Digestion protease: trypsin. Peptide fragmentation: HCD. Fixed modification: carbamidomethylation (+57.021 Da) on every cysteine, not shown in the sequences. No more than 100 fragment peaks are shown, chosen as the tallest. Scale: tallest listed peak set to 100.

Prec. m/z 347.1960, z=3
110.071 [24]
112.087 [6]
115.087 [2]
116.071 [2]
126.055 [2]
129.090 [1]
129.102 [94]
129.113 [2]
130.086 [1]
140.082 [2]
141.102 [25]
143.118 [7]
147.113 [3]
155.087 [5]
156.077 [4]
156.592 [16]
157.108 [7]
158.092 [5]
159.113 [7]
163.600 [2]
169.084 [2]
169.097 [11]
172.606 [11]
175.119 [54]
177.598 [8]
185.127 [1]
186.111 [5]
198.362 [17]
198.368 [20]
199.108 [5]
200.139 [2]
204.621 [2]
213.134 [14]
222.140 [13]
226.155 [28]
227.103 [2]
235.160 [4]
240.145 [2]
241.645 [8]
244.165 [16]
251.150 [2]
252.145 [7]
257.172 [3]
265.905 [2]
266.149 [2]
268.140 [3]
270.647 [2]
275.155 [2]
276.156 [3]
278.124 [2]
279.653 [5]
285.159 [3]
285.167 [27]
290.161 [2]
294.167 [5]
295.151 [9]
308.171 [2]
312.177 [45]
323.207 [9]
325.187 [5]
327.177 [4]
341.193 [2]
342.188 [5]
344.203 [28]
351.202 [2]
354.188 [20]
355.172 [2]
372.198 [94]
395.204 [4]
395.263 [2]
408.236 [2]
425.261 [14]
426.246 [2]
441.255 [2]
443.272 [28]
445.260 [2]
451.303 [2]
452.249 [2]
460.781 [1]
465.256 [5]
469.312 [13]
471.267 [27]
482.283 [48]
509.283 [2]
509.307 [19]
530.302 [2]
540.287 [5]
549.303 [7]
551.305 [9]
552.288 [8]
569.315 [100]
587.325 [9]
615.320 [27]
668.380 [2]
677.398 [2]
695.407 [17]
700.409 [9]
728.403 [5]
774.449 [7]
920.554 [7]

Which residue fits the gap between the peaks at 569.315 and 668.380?
A difference of 99.065 is observed; it matches valine (V), residue mass 99.068.

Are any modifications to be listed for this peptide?
No, nothing to report.

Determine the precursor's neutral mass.
Computed: 1038.566 Da. Method: (m/z − 1.00728) × 3.

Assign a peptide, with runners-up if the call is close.
RQSVSGLHR
Confidence: secure, 99%

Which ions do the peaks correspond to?
mz,ion
175.12,y(1)
312.18,y(2)
156.59,y(2)++
425.26,y(3)
213.13,y(3)++
482.28,y(4)
241.65,y(4)++
569.32,y(5)
285.16,y(5)++
668.38,y(6)
285.17,b(2)
372.20,b(3)
471.27,b(4)
279.65,b(5)++
615.32,b(6)
728.40,b(7)
157.11,y(1)-H2O
158.09,y(1)-NH3
294.17,y(2)-H2O
295.15,y(2)-NH3
408.24,y(3)-NH3
204.62,y(3)-NH3++
465.26,y(4)-NH3
551.31,y(5)-H2O
552.29,y(5)-NH3
276.16,y(5)-H2O++
268.14,b(2)-NH3
354.19,b(3)-H2O
355.17,b(3)-NH3
177.60,b(3)-H2O++
540.29,b(5)-H2O
270.65,b(5)-H2O++
129.11,a(1)
257.17,a(2)
344.20,a(3)
443.27,a(4)
587.33,a(6)
700.41,a(7)
341.19,precursor-H2O+++
251.15,internal-LH
308.17,internal-GLH
395.20,internal-SGLH
110.07,immonium H
112.09,immonium R-NH3

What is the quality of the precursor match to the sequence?
m/z calculated: 347.1967. Resulting error: -2.0 ppm.

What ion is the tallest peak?
At m/z 569.315: y(5), corresponding to the last 5 residues (SGLHR), charge 1+.

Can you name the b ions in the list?
b2, b3, b4, b5, b6 and b7.

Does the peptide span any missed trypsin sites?
Uncut after R1; total 1.